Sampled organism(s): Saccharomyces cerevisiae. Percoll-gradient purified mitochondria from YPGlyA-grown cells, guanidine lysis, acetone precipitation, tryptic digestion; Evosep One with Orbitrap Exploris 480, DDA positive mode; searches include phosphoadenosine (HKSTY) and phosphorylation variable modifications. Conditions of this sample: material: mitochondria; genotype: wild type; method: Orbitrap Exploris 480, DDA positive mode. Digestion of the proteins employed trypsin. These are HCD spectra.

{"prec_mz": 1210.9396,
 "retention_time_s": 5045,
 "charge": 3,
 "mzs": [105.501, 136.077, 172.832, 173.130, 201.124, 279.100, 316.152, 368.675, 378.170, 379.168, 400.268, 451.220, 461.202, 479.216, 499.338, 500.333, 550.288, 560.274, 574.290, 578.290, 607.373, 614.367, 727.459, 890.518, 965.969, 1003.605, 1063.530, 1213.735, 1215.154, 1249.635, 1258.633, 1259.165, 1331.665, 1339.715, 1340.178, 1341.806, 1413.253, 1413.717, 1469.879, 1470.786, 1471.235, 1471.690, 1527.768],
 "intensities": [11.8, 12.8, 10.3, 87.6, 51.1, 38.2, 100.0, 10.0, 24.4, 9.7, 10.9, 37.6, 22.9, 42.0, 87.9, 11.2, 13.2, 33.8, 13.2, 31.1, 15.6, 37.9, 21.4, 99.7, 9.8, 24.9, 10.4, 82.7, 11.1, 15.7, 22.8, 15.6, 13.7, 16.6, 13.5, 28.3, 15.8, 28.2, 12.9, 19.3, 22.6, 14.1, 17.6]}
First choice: TVDYVIDFYSTDLNDANSQQQPLIYLDVRPK
ID confidence: fairly confident, 90%
Molecular formula: C163H248N40O54
Source protein: Holocytochrome-c1 synthase (CYT2, Q00873)
Location: 177-207
Species: Saccharomyces cerevisiae
Order taken from the database: T1-V2, I6-Q19, P22-L23, R29-K31
Fragment ions: 136.077 immonium Y | 173.130 a2+ | 201.124 b2+ | 279.100 DY internal | 316.152 b3+ | 378.170 VDY internal | 400.268 y3+ | 451.220 a4+ | 461.202 b4-H2O+ | 479.216 b4+ | 499.338 y4+ | 550.288 a5+ | 560.274 b5-H2O+ | 578.290 b5+ | 607.373 y10++ | 614.367 y5+ | 727.459 y6+ | 890.518 y7+ | 1003.605 y8+ | 1213.735 y10+ | 1249.635 y22-NH3++ | 1341.806 y11+ | 1469.879 y12+